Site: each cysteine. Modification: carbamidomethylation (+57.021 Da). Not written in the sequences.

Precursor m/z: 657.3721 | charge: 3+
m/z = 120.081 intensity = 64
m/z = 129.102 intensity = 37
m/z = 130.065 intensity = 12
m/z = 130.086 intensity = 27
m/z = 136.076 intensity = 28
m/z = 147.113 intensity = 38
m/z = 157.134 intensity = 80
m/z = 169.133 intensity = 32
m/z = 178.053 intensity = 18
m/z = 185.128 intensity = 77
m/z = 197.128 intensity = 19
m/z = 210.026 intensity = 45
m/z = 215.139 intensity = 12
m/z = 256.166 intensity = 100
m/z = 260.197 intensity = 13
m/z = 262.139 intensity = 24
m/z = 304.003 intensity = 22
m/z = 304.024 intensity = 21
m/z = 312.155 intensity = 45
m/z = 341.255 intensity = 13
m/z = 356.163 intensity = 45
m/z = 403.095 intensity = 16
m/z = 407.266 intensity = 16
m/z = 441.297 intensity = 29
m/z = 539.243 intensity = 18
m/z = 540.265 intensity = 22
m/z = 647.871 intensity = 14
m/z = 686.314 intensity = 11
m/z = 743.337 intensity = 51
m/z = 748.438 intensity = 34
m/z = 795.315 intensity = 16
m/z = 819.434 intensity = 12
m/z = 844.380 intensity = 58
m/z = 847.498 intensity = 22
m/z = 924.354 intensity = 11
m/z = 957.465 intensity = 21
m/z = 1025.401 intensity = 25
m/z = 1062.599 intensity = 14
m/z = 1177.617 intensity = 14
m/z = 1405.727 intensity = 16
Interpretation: AIAIPVDLDSQVNNLFLK
P(correct): 99%
Monoisotopic mass: 1969.0884 Da
Precursor error: +3.1 ppm
Bonds covered: 10 of 17
Observed mass: 1969.094 Da
Residues the ladder does not order: A1-I2, I4-V6, D7-L8, S10-Q11, N13-L15
What each peak is:
m/z = 120.081 intensity = 64 id = imm F
m/z = 129.102 intensity = 37 id = y1-H2O
m/z = 130.065 intensity = 12 id = ?
m/z = 130.086 intensity = 27 id = y1-NH3
m/z = 136.076 intensity = 28 id = ?
m/z = 147.113 intensity = 38 id = y1
m/z = 157.134 intensity = 80 id = a2
m/z = 169.133 intensity = 32 id = PV-CO internal
m/z = 178.053 intensity = 18 id = ?
m/z = 185.128 intensity = 77 id = b2
m/z = 197.128 intensity = 19 id = PV internal
m/z = 210.026 intensity = 45 id = ?
m/z = 215.139 intensity = 12 id = ?
m/z = 256.166 intensity = 100 id = b3
m/z = 260.197 intensity = 13 id = y2
m/z = 262.139 intensity = 24 id = ?
m/z = 304.003 intensity = 22 id = ?
m/z = 304.024 intensity = 21 id = ?
m/z = 312.155 intensity = 45 id = PVD internal
m/z = 341.255 intensity = 13 id = ?
m/z = 356.163 intensity = 45 id = ?
m/z = 403.095 intensity = 16 id = ?
m/z = 407.266 intensity = 16 id = y3
m/z = 441.297 intensity = 29 id = ?
m/z = 539.243 intensity = 18 id = ?
m/z = 540.265 intensity = 22 id = PVDLD internal
m/z = 647.871 intensity = 14 id = ?
m/z = 686.314 intensity = 11 id = ?
m/z = 743.337 intensity = 51 id = ?
m/z = 748.438 intensity = 34 id = y6
m/z = 795.315 intensity = 16 id = ?
m/z = 819.434 intensity = 12 id = ?
m/z = 844.380 intensity = 58 id = ?
m/z = 847.498 intensity = 22 id = y7
m/z = 924.354 intensity = 11 id = ?
m/z = 957.465 intensity = 21 id = ?
m/z = 1025.401 intensity = 25 id = ?
m/z = 1062.599 intensity = 14 id = y9
m/z = 1177.617 intensity = 14 id = y10
m/z = 1405.727 intensity = 16 id = y12

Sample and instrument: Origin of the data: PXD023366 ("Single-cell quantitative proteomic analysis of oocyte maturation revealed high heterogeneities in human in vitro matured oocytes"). Organism of origin: Homo sapiens. The sample: material: oocyte (single cell); time: germinal vesicle stage; treatment: none (immature). Digestion enzyme: trypsin. Note that the data were acquired on Q Exactive HF with HCD fragmentation.